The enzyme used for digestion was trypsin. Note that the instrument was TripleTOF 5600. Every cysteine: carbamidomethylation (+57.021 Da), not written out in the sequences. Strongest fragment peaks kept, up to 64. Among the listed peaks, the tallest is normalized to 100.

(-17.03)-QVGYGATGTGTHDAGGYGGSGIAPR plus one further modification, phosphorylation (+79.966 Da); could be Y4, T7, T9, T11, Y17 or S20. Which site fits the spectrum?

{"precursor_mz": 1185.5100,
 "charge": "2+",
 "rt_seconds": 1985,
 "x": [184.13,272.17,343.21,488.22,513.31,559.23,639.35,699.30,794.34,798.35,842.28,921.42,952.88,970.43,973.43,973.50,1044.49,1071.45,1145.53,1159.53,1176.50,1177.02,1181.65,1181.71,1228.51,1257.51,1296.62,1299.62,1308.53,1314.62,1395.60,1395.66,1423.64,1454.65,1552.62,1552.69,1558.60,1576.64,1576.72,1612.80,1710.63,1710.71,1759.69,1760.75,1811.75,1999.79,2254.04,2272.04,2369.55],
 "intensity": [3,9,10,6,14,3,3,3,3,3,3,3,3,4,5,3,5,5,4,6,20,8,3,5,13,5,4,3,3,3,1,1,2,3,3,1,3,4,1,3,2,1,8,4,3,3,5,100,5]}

So it is S20: (-17.03)-QVGYGATGTGTHDAGGYGGS(+79.97)GIAPR. Checked against y8 at 794.34 and b17 at 1576.64: S20 fits, no fit for Y17. The ions b13 at 1228.51, y13 at 1257.51 and b17 at 1576.64 fit S20 and not T11. The fragment evidence, b13 at 1228.51, y13 at 1257.51 and b17 at 1576.64, agrees with S20 but not with T9.

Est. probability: 99%
Ions assigned:
272.17,y2
343.21,y3
488.22,b5
513.31,y5
639.35,y7-H3PO4
699.30,b8-H2O
794.34,y8
921.42,y21-H3PO4++
970.43,y21++
973.50,y11-H3PO4
1071.45,y11
1159.53,y13-H3PO4
1176.50,p-H2O++
1228.51,b13
1257.51,y13
1296.62,y14-H3PO4
1395.60,b16-H2O
1454.65,y16-H3PO4
1552.62,y16
1576.64,b17
1710.71,y18
1759.69,b20-H3PO4
1811.75,y19